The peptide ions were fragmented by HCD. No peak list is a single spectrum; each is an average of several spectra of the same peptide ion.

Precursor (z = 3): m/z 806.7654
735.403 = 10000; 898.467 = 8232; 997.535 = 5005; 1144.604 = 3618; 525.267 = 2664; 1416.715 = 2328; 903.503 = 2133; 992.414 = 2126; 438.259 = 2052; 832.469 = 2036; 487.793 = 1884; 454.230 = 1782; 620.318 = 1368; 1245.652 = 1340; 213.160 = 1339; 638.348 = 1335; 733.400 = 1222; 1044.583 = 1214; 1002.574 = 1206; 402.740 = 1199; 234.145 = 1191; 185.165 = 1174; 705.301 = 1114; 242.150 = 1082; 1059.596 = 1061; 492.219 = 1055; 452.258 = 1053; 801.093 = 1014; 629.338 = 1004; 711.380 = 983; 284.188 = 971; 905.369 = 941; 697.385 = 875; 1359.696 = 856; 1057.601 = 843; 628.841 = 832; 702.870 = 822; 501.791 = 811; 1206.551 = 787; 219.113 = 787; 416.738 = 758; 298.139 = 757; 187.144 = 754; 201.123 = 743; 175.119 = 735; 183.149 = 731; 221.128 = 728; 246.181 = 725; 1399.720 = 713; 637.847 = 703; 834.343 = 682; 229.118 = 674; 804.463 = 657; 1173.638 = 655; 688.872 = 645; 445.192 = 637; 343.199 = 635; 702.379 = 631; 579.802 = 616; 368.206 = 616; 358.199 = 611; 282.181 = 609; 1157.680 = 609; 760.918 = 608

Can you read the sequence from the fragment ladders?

The precursor ion at m/z 806.7654 carries charge 3+, so its neutral mass is 2417.274 Da.

The y ladder begins at 19.018 (water plus a proton) and is read from the C-terminus:
y2 234.145: +215.127 = perhaps K + S (order unknown)
y4 454.230: +220.085 = perhaps G + Y (order unknown)
y5 525.267: +71.037 = A
y6 638.348: +113.081 = L/I
y7 735.403: +97.055 = P
y8 898.467: +163.064 = Y
y9 997.535: +99.068 = V
y10 1144.604: +147.069 = F
y11 1245.652: +101.048 = T
y12 1359.696: +114.044 = N
y13 1416.715: +57.019 = G
The whole peptide (MH+) lies 1001.57 above the last y ion, matching a gap of unknown composition

For the b series, read from the N-terminus and start from a proton (1.007):
b? 492.219: +491.212 = a gap of unknown composition
b? 620.318: +128.099 = K
b? 733.400: +113.082 = L/I
b? 832.469: +99.069 = V
b? 903.503: +71.034 = A
b? 1002.574: +99.071 = V
b? 1059.596: +57.022 = G
b? 1173.638: +114.042 = N

The steps fix [491.212]KLVAVGNTFVYPLA[220.085][215.127], where a mass stands for residues that they leave open. Any L could be I.

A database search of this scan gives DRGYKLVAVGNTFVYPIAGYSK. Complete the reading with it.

491.212 = DRGY (calculated 491.213)
220.085 = GY (calculated 220.085)
215.127 = SK (calculated 215.127)
Its calculated mass is 2417.274 Da, and the precursor gives 2417.274.

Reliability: secure, 99%
Fragment ions: y7 at 735.403, y8 at 898.467, y9 at 997.535, y10 at 1144.604, y5 at 525.267, y13 at 1416.715, b8 at 903.503, b7 at 832.469, y4 at 454.230, b5 at 620.318, y11 at 1245.652, int. LV at 213.160, y6 at 638.348, b6 at 733.400, b9 at 1002.574, y2 at 234.145, int. LV-CO at 185.165, int. IAG at 242.150, b10 at 1059.596, b4 at 492.219, b8^2+ at 452.258, parent-NH3^3+ at 801.093, b12-NH3^2+ at 629.338, b13^2+ at 711.380, y19^3+ at 697.385, y12 at 1359.696, b12-H2O^2+ at 628.841, b13-NH3^2+ at 702.870, b9^2+ at 501.791, b7^2+ at 416.738, b12^2+ at 637.847, a7 at 804.463, b11 at 1173.638, b13-H2O^2+ at 702.379, y7^2+ at 368.206, b6-H2O^2+ at 358.199, int. PIA at 282.181, b14^2+ at 760.918